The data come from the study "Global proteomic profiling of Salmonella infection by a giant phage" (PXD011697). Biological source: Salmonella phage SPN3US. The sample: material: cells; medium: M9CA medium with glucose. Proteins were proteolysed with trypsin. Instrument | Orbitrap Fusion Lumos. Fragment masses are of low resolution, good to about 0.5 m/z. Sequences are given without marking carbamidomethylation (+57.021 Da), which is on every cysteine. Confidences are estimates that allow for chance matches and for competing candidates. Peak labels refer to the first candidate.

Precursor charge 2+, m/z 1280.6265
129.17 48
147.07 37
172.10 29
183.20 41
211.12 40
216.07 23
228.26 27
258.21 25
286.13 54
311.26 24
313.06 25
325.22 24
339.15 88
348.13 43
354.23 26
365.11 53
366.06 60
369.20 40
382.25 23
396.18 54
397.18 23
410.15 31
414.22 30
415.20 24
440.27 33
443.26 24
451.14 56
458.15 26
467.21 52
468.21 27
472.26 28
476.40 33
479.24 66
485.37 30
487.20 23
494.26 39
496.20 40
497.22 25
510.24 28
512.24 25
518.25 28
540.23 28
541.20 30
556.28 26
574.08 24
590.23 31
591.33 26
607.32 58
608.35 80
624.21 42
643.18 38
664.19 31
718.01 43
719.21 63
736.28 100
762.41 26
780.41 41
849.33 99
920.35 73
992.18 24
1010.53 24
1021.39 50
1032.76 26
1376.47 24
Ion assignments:
129.17,y1-H2O
147.07,y1
172.10,b3
258.21,a4
286.13,b4
365.11,y2
366.06,b5-NH3
479.24,b6-NH3
494.26,y3
496.20,b6
607.32,b7-NH3
608.35,y4
624.21,b7
664.19,b8-NH3
736.28,y5
762.41,b9-H2O
780.41,b9
849.33,y6
920.35,y7
1021.39,y8
1376.47,y12
Top candidate: GGGNPLQGVM[Oxidation]GSLGGLQTAIQNEW[Dioxidation]K (probable, 85%)
PTMs: oxidation on M10 and dioxidation on W24 | Calculated mass: 2559.2388 Da | Error: -0.1 ppm | Backbone bonds with an ion: 14 of 24 | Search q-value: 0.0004 | Residues the ladder does not order: P5-L6, G8-V9, M10-L13, G14-Q17